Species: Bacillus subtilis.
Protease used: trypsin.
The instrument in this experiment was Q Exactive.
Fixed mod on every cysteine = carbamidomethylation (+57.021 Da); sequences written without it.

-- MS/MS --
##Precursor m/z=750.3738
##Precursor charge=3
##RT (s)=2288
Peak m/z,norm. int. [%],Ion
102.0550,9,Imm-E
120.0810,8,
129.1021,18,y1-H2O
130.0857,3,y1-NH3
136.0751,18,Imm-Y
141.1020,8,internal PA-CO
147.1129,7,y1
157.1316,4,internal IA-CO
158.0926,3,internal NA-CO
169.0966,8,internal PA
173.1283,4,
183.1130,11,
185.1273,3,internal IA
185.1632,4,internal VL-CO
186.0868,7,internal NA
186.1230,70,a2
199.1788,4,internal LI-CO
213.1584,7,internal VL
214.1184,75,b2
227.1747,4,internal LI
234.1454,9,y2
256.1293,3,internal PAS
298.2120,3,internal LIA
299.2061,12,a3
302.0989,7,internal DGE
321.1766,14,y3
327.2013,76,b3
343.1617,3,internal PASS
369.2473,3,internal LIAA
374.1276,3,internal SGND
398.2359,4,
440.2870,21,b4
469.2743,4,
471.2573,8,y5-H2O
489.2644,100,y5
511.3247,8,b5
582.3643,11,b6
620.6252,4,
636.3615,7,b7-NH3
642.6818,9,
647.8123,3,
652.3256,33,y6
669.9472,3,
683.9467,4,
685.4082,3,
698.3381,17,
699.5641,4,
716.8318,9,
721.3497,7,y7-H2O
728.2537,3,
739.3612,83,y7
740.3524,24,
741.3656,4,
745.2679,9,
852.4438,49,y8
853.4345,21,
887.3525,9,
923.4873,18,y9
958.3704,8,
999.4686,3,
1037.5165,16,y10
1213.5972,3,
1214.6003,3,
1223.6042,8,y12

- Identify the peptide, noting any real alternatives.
  NVLIAAASGNDGENALSYPASSK, almost certain

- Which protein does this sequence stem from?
  Cell wall-associated protease (wprA, P54423), residues 579 to 601.

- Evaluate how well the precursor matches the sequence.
  The calculated m/z equals 750.3730; accordingly, the error equals +1.1 ppm.